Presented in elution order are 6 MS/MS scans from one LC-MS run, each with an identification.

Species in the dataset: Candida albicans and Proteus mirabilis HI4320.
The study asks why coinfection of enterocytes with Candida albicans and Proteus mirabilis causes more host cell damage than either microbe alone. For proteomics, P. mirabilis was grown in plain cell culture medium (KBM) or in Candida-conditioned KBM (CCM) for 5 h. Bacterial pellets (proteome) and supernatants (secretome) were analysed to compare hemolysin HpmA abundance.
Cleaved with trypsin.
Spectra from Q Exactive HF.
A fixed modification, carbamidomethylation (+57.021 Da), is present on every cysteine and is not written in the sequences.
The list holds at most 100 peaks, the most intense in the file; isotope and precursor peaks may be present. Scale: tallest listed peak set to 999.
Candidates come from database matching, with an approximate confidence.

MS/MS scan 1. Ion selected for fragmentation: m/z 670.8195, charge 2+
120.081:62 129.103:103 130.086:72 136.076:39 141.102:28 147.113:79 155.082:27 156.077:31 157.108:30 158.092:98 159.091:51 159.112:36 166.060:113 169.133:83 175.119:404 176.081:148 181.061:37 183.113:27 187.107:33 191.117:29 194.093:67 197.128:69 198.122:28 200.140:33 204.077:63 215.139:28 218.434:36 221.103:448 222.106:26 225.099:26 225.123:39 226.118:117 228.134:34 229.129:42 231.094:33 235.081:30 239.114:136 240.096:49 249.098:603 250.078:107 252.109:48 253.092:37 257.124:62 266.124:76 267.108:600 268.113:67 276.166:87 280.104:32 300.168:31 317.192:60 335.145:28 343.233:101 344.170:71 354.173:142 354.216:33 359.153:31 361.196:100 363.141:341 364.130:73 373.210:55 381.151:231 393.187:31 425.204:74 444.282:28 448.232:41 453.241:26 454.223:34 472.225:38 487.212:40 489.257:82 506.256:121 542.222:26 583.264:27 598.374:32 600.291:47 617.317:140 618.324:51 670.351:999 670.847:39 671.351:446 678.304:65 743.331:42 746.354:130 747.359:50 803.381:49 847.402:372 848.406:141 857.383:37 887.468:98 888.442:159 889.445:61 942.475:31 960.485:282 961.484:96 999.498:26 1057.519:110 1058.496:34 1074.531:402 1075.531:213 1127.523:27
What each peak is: 157.108 (y1-H2O+), 158.092 (y1-NH3+), 159.091 (immonium W), 175.119 (y1+), 197.128 (int. LT-H2O), 200.140 (int. NL-CO), 215.139 (int. LT), 228.134 (int. NL), 229.129 (int. QQ-CO), 239.114 (a2+), 249.098 (b2-H2O+), 252.109 (int. HN), 257.124 (int. QQ), 267.108 (b2+), 268.113 (b2+ isotope), 344.170 (y2-NH3+), 359.153 (int. TEQ), 361.196 (y2+), 363.141 (b3-H2O+), 364.130 (b3-NH3+), 381.151 (b3+), 472.225 (y3-NH3+), 487.212 (int. TEQQ), 489.257 (y3+), 600.291 (y4-NH3+), 617.317 (y4+), 618.324 (y4+ isotope), 746.354 (y5+), 747.359 (y5+ isotope), 847.402 (y6+), 848.406 (y6+ isotope), 942.475 (y7-H2O+), 960.485 (y7+), 961.484 (y7+ isotope), 1057.519 (y8-NH3+), 1074.531 (y8+), 1075.531 (y8+ isotope)
What it could be:
#1 EHNLTEQQWR (confident, 99%)

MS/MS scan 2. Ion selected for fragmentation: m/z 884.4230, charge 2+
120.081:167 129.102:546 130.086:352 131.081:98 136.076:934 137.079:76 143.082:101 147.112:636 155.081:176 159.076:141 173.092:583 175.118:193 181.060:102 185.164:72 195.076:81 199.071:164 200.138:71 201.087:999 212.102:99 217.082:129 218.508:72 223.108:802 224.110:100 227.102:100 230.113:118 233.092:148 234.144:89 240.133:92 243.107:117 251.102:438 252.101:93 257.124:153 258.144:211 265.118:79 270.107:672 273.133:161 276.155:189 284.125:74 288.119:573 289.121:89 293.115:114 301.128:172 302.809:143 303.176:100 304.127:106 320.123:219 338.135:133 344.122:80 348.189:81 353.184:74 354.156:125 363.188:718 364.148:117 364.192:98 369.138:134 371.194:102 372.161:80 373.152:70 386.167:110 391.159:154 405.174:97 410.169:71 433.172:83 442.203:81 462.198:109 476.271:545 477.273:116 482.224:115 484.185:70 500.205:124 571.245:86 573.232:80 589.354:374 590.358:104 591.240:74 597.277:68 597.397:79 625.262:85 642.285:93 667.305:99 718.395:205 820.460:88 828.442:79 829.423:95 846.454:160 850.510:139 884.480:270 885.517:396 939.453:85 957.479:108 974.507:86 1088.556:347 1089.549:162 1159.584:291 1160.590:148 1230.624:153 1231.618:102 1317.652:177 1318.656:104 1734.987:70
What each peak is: 129.102 (y1-H2O+), 130.086 (y1-NH3+), 131.081 (int. SA-CO), 136.076 (immonium Y), 137.079 (immonium Y isotope), 143.082 (int. AA), 147.112 (y1+), 159.076 (int. SA), 173.092 (a2+), 199.071 (int. ES-H2O), 201.087 (b2+), 212.102 (int. SAA-H2O), 217.082 (int. ES), 223.108 (int. SY-CO), 224.110 (int. SY-CO isotope), 230.113 (int. SAA), 233.092 (int. SY-H2O), 243.107 (int. NQ), 251.102 (int. SY), 257.124 (int. QQ), 258.144 (y2-H2O+), 270.107 (b3-H2O+), 276.155 (y2+), 288.119 (b3+), 289.121 (b3+ isotope), 320.123 (int. SYS-H2O), 338.135 (int. SYS), 363.188 (y3+), 364.192 (y3+ isotope), 371.194 (int. QEL), 386.167 (int. QQE), 433.172 (b4-H2O+), 442.203 (int. ANQQ), 476.271 (y4+), 477.273 (y4+ isotope), 500.205 (int. NQQE), 589.354 (y5+), 590.358 (y5+ isotope), 591.240 (b6-H2O+), 718.395 (y6+), 828.442 (y7-H2O+), 829.423 (y7-NH3+), 846.454 (y7+), 957.479 (y8-NH3+), 974.507 (y8+), 1088.556 (y9+), 1159.584 (y10+), 1160.590 (y10+ isotope), 1230.624 (y11+), 1231.618 (y11+ isotope), 1317.652 (y12+), 1318.656 (y12+ isotope)
What it could be:
#1 AESYSAANQQELLSEK (confident, 99%)

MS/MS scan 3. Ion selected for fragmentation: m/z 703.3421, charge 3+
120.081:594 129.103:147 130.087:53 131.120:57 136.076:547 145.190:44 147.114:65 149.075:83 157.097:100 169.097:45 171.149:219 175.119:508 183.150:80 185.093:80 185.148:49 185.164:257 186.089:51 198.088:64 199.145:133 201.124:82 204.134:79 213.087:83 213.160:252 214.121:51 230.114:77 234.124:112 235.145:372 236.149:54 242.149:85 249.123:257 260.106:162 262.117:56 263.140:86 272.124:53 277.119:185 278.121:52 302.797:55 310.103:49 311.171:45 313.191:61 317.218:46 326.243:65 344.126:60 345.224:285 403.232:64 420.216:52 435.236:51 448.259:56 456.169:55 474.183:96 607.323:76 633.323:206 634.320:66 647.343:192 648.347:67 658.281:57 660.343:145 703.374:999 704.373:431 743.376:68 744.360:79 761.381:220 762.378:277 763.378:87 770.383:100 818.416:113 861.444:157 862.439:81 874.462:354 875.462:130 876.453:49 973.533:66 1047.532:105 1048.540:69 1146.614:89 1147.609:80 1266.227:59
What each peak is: 136.076 (immonium Y), 175.119 (y1+), 235.145 (a2+), 236.149 (a2+ isotope), 263.140 (b2+), 272.124 (int. PSS), 403.232 (y3+), 474.183 (int. PSSDS), 633.323 (y5+), 743.376 (y6-H2O+), 744.360 (y6-NH3+), 761.381 (y6+), 874.462 (y7+), 875.462 (y7+ isotope), 973.533 (y8+)
What it could be:
#1 YVPSSDSPSQSVLQTEIDR (probable, 90%)

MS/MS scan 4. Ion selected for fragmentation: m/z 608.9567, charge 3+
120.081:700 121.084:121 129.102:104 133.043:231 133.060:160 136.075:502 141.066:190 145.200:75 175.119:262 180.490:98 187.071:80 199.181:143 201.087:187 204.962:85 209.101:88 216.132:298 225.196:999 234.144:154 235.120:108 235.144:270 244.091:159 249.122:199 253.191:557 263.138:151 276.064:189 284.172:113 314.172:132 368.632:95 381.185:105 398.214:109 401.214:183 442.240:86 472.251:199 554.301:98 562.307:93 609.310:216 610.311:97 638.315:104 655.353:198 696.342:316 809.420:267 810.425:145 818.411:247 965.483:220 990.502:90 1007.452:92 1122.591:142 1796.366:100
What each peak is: 133.043 (immonium C(cam)), 175.119 (y1+), 187.071 (b2+), 401.214 (y3+), 472.251 (y4+), 696.342 (y6+), 809.420 (y7+), 810.425 (y7+ isotope), 1122.591 (y10+)
What it could be:
#1 ADCDQLAELLSHAPER (probable, 90%)

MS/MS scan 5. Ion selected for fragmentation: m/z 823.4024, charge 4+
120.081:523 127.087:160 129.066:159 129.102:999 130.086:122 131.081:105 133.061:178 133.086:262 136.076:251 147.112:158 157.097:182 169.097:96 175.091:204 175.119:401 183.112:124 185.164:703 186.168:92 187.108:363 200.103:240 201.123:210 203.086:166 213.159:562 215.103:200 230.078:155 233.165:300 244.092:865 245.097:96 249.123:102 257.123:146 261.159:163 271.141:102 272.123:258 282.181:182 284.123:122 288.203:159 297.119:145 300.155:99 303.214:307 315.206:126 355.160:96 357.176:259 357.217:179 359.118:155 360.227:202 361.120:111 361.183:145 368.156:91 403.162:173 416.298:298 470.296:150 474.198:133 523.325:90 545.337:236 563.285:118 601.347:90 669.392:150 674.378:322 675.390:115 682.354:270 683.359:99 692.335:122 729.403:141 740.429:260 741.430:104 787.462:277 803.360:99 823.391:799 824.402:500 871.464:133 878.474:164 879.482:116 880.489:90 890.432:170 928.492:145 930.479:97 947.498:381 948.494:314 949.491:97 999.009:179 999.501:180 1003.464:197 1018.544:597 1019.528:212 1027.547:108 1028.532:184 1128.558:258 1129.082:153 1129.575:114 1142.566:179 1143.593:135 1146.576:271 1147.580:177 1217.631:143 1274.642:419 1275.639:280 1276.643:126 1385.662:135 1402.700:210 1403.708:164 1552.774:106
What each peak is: 129.102 (y1-H2O+), 130.086 (y1-NH3+), 147.112 (y1+), 257.123 (int. QGA), 271.141 (int. AQA), 272.123 (int. GVD), 300.155 (int. DIA), 303.214 (y2+), 357.217 (b3+), 359.118 (int. NDE), 403.162 (int. CIE), 416.298 (y3+), 470.296 (b4+), 474.198 (int. ACIE), 523.325 (b5-H2O+), 545.337 (y4+), 563.285 (b11-NH3++), 669.392 (b6+), 674.378 (y5+), 740.429 (b7+), 741.430 (b7+ isotope), 787.462 (y6+), 871.464 (b8+), 928.492 (b9+), 930.479 (y7-NH3+), 947.498 (y7+), 948.494 (y7+ isotope), 949.491 (y7+ 2nd isotope), 1018.544 (y8+), 1027.547 (b10+), 1142.566 (b11+), 1146.576 (y9+), 1147.580 (y9+ isotope), 1217.631 (y10+), 1274.642 (y11+), 1275.639 (y11+ isotope), 1276.643 (y11+ 2nd isotope), 1385.662 (y12-NH3+), 1402.700 (y12+), 1403.708 (y12+ isotope)
What it could be:
#1 LKDIAQAMGVDVSAMNDEQGAQACIEEIRK (confident, 99%)

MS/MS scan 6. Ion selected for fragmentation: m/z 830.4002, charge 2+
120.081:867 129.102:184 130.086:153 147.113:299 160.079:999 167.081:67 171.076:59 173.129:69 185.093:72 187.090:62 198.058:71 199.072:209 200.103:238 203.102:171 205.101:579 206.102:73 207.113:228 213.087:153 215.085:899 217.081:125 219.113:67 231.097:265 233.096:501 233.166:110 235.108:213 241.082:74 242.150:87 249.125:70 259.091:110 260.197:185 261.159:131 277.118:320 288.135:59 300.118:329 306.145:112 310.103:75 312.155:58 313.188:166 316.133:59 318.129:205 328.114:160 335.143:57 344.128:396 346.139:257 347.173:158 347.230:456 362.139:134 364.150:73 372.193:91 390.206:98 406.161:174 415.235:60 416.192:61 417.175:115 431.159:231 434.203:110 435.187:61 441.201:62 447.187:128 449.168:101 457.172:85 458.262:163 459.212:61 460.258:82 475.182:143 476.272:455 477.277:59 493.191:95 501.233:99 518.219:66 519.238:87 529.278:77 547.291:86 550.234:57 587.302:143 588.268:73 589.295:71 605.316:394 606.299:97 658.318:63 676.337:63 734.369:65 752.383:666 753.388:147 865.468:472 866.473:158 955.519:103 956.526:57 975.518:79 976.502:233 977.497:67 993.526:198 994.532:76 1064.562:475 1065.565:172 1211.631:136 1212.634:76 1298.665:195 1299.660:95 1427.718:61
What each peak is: 120.081 (immonium F), 129.102 (y1-H2O+), 130.086 (y1-NH3+), 147.113 (y1+), 199.072 (int. ES-H2O), 200.103 (int. AQ), 203.102 (int. TE-CO), 205.101 (a2+), 206.102 (a2+ isotope), 207.113 (int. SF-CO), 213.087 (int. TE-H2O), 215.085 (b2-H2O+), 217.081 (int. ES), 219.113 (int. FA), 231.097 (int. TE), 233.096 (b2+), 233.166 (int. LF-CO), 235.108 (int. SF), 241.082 (int. EE-H2O), 242.150 (int. QL), 249.125 (int. FE-CO), 259.091 (int. EE), 260.197 (y2+), 261.159 (int. LF), 277.118 (int. FE), 288.135 (int. SFA-H2O), 300.118 (int. TES-H2O), 306.145 (int. SFA), 313.188 (int. AQL), 318.129 (int. TES), 344.128 (b3-H2O+), 346.139 (int. ESF-H2O), 347.173 (int. FAQ), 347.230 (y3+), 362.139 (b3+), 364.150 (int. ESF), 372.193 (int. LFE-H2O), 390.206 (int. LFE), 406.161 (int. FEE), 431.159 (b4-H2O+), 434.203 (int. SFAQ), 435.187 (int. ESFA), 449.168 (b4+), 458.262 (y4-H2O+), 459.212 (int. EESL), 460.258 (int. FAQL), 476.272 (y4+), 477.277 (y4+ isotope), 493.191 (int. FEES), 587.302 (y5-H2O+), 605.316 (y5+), 734.369 (y6-H2O+), 752.383 (y6+), 753.388 (y6+ isotope), 865.468 (y7+), 866.473 (y7+ isotope), 975.518 (y8-H2O+), 976.502 (y8-NH3+), 977.497 (y8-NH3+ isotope), 993.526 (y8+), 994.532 (y8+ isotope), 1064.562 (y9+), 1065.565 (y9+ isotope), 1211.631 (y10+), 1212.634 (y10+ isotope), 1298.665 (y11+), 1299.660 (y11+ isotope), 1427.718 (y12+)
What it could be:
#1 MTESFAQLFEESLK (confident, 99%)